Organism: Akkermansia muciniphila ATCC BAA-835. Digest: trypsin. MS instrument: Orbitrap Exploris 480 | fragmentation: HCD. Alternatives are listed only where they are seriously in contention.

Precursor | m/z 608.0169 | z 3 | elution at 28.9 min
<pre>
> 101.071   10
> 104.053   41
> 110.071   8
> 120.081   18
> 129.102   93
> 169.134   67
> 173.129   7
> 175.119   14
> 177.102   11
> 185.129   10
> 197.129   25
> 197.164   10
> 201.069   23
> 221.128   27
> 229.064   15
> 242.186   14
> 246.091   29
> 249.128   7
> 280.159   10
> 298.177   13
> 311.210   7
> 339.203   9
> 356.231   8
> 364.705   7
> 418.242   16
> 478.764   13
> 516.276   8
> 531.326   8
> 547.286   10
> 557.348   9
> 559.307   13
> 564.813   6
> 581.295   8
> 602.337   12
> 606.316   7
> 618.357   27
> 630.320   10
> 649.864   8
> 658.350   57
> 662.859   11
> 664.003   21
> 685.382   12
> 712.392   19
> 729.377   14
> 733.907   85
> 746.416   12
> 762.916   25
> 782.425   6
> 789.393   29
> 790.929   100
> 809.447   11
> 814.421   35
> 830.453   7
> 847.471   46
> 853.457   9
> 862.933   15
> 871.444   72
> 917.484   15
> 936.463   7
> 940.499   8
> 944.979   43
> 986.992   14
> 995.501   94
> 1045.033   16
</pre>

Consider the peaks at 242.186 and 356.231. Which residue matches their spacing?
Subtraction gives 114.045, which matches the residue mass of asparagine (N) (114.043).

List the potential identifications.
{"KINPAAVEVLLDNNRR": "99%"}

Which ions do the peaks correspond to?
y1+	175.119
y4+	559.307
y4++	280.159
y9++	564.813
y11++	649.864
y12++	685.382
y13++	733.907
y14++	790.929
y15++	847.471
b2+	242.186
b3+	356.231
b14++	746.416
y14-NH3++	782.425
b3-NH3+	339.203
parent-NH3+++	602.337
Further peaks fit a co-eluting peptide: MNPVTFNCTVLRDGHQSLAATR, charge 4, m/z 608.56; its peaks: b2+ 246.091, y4+ 418.242, y5+ 531.326, y6+ 618.357, y9+ 940.499